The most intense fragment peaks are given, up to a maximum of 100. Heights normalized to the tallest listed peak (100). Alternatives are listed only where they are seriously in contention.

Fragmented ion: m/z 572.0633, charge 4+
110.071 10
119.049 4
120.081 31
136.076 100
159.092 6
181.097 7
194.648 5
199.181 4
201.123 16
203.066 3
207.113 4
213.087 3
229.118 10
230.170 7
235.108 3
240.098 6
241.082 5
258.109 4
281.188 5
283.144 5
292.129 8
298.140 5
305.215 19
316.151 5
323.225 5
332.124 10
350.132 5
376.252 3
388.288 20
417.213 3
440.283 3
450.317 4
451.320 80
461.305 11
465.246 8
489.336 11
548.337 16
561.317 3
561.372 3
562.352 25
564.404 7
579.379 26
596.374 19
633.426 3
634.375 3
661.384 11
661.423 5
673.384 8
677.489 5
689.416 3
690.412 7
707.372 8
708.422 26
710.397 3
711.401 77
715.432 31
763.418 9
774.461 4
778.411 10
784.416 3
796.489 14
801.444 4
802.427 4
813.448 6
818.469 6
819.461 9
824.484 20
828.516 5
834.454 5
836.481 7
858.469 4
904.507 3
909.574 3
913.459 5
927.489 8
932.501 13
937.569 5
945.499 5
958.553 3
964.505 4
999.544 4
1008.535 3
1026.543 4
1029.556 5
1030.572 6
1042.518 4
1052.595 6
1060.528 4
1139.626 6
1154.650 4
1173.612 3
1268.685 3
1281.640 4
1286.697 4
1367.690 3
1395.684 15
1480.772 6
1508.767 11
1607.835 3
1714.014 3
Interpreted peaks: 451.320 is y(1) +K(+304.21); 579.379 is y(2) +Q; 708.422 is y(3) +E; 836.481 is y(4) +Q; 999.544 is y(5) +Y; 596.374 is b(2) +YK(+304.21); 711.401 is b(3) +D; 824.484 is b(4) +I; 937.569 is b(5) +I; 1052.595 is b(6) +D; 1139.626 is b(7) +S; 1286.697 is b(8) +F; 561.372 is y(2)-18; 562.352 is y(2)-17; 690.412 is y(3)-18; 818.469 is y(4)-18; 819.461 is y(4)-17; 561.317 is b(7)-18^2+; 1268.685 is b(8)-18; 796.489 is a(4); 909.574 is a(5); 201.123 is int(DI-28); 203.066 is int(DS); 207.113 is int(SF-28); 229.118 is int(DI); 235.108 is int(SF); 240.098 is int(QE-18); 258.109 is int(QE); 292.129 is int(YQ); 298.140 is int(IDS-18); 316.151 is int(IDS); 548.337 is int(K(+304.21)D); 661.423 is int(K(+304.21)DI); 120.081 is Imm-F; 136.076 is Imm-Y; 305.215 is whole tag
Peptide call: YK(+304.21)DIIDSFYQEQK(+304.21)
Conf.: secure
Modified residues: a TMTpro tag on K2 and a TMTpro tag on K13
Monoisotopic mass: 2284.2236 Da
Mass error: +0.2 ppm
Matched intensity: 60%
Bonds covered: 11 of 12
Observed mass: 2284.224 Da

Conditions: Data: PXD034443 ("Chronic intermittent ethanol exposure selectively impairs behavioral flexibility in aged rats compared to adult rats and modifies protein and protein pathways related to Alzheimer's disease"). Sample species: Rattus norvegicus. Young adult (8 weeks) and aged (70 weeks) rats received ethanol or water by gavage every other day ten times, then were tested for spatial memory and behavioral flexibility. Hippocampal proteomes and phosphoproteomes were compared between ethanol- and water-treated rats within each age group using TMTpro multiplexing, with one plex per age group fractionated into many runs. Conditions of this sample: material: hippocampus; time: young adult (8 weeks old at start); tmt mix: ethanol gavage and water gavage rats; fraction: 2. Protease for the digest: trypsin. The instrument in this experiment was Q Exactive HF.